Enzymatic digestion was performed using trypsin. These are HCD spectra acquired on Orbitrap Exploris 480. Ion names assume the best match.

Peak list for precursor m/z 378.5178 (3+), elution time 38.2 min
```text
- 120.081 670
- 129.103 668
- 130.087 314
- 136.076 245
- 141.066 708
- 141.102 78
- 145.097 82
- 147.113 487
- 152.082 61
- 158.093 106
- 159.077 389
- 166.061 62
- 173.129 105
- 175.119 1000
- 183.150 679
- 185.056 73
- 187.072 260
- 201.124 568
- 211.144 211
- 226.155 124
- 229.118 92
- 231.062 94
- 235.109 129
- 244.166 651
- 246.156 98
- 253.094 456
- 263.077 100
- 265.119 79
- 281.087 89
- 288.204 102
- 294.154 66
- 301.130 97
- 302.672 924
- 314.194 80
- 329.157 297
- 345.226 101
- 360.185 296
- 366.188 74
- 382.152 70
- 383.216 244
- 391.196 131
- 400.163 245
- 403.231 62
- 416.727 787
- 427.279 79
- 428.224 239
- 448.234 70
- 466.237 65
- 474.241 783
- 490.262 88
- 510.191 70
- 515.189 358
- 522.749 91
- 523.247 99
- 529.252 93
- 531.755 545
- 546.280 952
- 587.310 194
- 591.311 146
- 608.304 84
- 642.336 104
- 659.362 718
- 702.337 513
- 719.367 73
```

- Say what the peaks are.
  158.093 y1-NH3 | 159.077 a2 | 175.119 y1 | 187.072 b2 | 302.672 y4²⁺ | 314.194 y2-NH3 | 360.185 y5²⁺ | 416.727 y6²⁺ | 427.279 y3-NH3 | 474.241 y7²⁺ | 522.749 y8-H2O²⁺ | 523.247 y8-NH3²⁺ | 531.755 y8²⁺ | 587.310 y4-NH3 | 702.337 y5-NH3 | 719.367 y5

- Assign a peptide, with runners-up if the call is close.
  - ADDIDC(cam)LRR (prob. 0.99)
Probably co-isolated: RGDVITVTDR/3 at m/z 377.88, with 329.157 b3 | 391.196 y3 | 428.224 b4 | 490.262 y4 | 591.311 y5